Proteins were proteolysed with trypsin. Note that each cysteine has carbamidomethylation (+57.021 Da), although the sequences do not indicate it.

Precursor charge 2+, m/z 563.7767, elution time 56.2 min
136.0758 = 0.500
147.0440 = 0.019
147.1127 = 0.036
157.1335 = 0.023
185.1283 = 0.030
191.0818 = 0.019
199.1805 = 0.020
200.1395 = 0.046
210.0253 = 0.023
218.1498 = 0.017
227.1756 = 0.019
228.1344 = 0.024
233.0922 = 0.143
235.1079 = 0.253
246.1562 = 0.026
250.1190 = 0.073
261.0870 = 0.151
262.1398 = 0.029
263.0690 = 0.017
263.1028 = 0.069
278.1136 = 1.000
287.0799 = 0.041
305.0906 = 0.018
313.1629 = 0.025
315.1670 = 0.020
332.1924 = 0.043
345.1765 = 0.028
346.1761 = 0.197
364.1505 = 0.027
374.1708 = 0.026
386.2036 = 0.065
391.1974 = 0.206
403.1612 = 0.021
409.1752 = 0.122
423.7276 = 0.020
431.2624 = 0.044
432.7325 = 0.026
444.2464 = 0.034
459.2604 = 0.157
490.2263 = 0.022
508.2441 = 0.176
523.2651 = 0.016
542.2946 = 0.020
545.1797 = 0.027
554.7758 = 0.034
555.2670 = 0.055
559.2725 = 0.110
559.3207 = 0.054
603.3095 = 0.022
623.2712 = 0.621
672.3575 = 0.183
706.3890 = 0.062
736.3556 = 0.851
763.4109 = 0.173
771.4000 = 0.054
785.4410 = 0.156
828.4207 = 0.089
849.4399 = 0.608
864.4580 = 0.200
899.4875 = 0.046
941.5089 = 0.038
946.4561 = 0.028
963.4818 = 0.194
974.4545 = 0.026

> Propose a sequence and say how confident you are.
YNILDVM(ox)DK - 0.99

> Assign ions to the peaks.
* 136.0758 = immonium Y
* 147.1127 = y1
* 199.1805 = int(IL-CO)
* 200.1395 = int(NI-CO)
* 227.1756 = int(IL)
* 228.1344 = int(NI)
* 250.1190 = a2
* 261.0870 = b2-NH3
* 262.1398 = y2
* 263.0690 = int(M(ox)D)
* 278.1136 = b2
* 345.1765 = y3-CH4SO
* 374.1708 = b3-NH3
* 391.1974 = b3
* 409.1752 = y3
* 444.2464 = y4-CH4SO
* 508.2441 = y4
* 554.7758 = prec-H2O++
* 555.2670 = prec-NH3++
* 559.2725 = y5-CH4SO
* 623.2712 = y5
* 672.3575 = y6-CH4SO
* 736.3556 = y6
* 785.4410 = y7-CH4SO
* 849.4399 = y7
* 899.4875 = y8-CH4SO
* 946.4561 = y8-NH3
* 963.4818 = y8